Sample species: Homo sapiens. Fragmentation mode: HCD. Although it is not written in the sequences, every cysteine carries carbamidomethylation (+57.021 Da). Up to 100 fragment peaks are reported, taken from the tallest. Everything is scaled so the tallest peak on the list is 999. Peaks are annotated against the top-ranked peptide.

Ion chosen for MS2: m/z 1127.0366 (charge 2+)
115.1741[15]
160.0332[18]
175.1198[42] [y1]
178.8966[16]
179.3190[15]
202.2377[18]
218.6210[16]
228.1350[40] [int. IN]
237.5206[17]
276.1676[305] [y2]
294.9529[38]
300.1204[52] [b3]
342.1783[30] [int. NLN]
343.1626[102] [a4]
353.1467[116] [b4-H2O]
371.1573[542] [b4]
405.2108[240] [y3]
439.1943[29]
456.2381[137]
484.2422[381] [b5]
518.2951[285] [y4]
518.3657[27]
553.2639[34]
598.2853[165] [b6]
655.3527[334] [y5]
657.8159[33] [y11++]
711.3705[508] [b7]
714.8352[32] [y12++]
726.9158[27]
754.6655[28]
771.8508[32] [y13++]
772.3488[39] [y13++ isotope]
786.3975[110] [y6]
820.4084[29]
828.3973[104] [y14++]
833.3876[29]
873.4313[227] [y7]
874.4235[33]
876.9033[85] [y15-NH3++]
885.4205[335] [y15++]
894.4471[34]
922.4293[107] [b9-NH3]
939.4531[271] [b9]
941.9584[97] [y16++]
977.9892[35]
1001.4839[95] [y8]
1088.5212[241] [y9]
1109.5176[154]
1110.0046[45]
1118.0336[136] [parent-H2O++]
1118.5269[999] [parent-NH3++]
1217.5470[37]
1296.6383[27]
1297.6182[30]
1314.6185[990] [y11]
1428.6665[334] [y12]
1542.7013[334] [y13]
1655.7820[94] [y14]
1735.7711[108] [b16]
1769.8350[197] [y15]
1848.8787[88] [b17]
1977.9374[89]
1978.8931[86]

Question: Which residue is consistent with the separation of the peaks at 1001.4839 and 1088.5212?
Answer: gap=87.0373; residue=serine (S); residue mass=87.0320

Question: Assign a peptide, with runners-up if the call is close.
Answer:
#1 (pyro)-QSTAINLNNPESQSMHLETR | almost certain

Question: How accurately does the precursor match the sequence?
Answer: m/z calculated: 1127.0319. Resulting error: +4.2 ppm.

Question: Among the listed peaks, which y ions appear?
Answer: y1, y2, y3, y4, y5, y6, y7, y8, y9, y11, y12, y13, y14, y15 and y16.